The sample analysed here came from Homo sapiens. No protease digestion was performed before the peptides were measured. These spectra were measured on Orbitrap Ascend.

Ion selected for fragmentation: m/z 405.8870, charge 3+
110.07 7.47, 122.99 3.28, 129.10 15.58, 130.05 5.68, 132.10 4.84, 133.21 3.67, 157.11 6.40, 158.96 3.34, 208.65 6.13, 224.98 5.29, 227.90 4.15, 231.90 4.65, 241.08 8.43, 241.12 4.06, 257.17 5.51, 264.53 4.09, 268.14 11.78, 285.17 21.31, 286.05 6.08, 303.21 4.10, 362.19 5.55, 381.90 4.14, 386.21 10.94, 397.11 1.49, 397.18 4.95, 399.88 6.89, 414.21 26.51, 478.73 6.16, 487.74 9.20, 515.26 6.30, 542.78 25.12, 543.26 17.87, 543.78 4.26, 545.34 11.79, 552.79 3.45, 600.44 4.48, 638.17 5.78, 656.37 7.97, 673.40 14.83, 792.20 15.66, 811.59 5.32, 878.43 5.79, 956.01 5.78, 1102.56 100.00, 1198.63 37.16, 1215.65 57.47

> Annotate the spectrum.
y(1) = 132.10, y(3)^2 = 208.65, y(4) = 545.34, y(5) = 673.40, b(2) = 285.17, b(3) = 414.21, b(7)^2 = 478.73, b(8)^2 = 542.78, y(5)-17 = 656.37, b(2)-17 = 268.14, b(3)-17 = 397.18, a(2) = 257.17, a(3) = 386.21, parent-18^3 = 399.88, parent = 1215.65

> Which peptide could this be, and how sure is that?
1. RQEEQERKL [very high]

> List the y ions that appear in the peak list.
y1, y3, y4 and y5.

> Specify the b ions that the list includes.
b2, b3, b7 and b8.

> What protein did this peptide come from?
U2 small nuclear ribonucleoprotein auxiliary factor 35 kDa subunit-related protein 2 (ZRSR2, Q15696), residues 99 to 107.

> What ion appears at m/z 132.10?
m/z 132.10 is labelled y(1), which refers to the last residue (L), charge 1+.